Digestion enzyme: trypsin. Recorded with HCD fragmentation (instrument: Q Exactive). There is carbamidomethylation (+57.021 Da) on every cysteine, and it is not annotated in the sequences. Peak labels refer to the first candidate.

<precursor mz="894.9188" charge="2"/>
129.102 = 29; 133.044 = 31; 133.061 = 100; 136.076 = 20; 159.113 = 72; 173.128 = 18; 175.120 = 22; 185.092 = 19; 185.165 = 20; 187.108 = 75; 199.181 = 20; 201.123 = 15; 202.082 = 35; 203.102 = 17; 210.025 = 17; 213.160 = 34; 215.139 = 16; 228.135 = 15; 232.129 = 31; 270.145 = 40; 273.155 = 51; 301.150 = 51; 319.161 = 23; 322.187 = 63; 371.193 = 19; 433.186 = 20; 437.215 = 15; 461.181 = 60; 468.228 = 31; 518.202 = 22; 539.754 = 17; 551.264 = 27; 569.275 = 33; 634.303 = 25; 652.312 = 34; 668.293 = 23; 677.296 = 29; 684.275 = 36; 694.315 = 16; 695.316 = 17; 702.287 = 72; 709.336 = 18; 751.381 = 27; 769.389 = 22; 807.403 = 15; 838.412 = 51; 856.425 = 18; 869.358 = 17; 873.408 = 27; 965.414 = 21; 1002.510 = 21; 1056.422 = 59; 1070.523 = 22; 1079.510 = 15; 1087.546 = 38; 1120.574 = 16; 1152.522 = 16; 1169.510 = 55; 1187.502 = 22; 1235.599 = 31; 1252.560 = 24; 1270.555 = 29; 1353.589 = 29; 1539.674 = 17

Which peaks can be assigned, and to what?
y1 +N at 133.061 | y2 +V at 232.129 | y3 +S at 319.161 | y10 at 1087.546 | b3 +SGG at 202.082 | b4 +V at 301.150 | b5 +C at 461.181 | b6 +G at 518.202 | b8 +PS at 702.287 | b11 +PPC at 1056.422 | b12 +I at 1169.510 | b13 +T at 1270.555 | y10-NH3 at 1070.523 | b8-H2O at 684.275 | b14-H2O at 1353.589 | a4 at 273.155 | a5 at 433.186 | internal PPCI at 468.228 | internal PPCIT at 569.275 | internal PSPPCI at 652.312 | Imm-C(cam) at 133.044

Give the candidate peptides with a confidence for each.
SGGVCGPSPPCITTVSVN (99%)

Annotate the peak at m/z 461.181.
At m/z 461.181 the ion is b5, which denotes the first 5 residues (SGGVC), charge 1+.